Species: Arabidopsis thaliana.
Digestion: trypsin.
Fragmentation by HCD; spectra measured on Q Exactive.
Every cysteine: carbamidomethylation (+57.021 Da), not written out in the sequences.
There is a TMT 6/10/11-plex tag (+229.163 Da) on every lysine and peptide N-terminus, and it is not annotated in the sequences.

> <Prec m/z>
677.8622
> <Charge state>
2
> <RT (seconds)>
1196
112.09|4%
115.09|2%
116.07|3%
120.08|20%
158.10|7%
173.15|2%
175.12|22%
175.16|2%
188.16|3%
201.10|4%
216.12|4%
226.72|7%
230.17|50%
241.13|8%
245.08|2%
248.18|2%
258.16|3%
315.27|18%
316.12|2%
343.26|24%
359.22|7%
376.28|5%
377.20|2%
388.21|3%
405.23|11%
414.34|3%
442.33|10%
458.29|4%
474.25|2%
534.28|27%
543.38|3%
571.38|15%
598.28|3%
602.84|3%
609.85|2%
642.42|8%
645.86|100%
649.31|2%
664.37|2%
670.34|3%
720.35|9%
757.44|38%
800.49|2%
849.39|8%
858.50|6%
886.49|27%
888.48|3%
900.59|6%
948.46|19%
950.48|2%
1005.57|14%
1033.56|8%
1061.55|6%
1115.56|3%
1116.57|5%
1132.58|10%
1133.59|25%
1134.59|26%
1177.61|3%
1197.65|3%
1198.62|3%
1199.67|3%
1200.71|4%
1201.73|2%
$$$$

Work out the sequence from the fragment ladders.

The precursor's neutral mass is 1353.710 Da, given m/z 677.8622 and charge 2+.

The b series goes from the N-terminus, and its starting value is a proton (1.007):
b1 343.26: +342.25 = L/I with the terminal +229.16
b2 442.33: +99.07 = V
b3 571.38: +129.05 = E
b4 642.42: +71.04 = A
b5 757.44: +115.02 = D
b6 886.49: +129.05 = E
b7 1033.56: +147.07 = F
Going from the last b ion to the whole peptide (MH+ minus water): 303.15 = a gap consistent with M(+15.99) + R

Result: LVEADEF[gap 303.15], incomplete where a mass is shown. Any L could be I.

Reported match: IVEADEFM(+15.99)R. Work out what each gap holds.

M(+15.99)R accounts for the 303.15 gap (calc. 303.137).
Its calculated mass is 1353.680 Da, and the precursor gives 1353.710.

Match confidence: 0.99
Identified fragments: y1 175.12, y4 598.28, b1 343.26, b2 442.33, b3 571.38, b4 642.42, b5 757.44, b6 886.49, b7 1033.56, y1-NH3 158.10, y2-CH4SO 258.16, y3-CH4SO 405.23, y4-CH4SO 534.28, y5-CH4SO 649.31, y6-CH4SO 720.35, y7-CH4SO 849.39, y8-CH4SO 948.46, a1 315.27, a2 414.34, a3 543.38, a6 858.50, a7 1005.57, precursor-CH4SO++ 645.86, internal EAD 316.12, R-NH3 immonium 112.09, F immonium 120.08, cleaved tag 230.17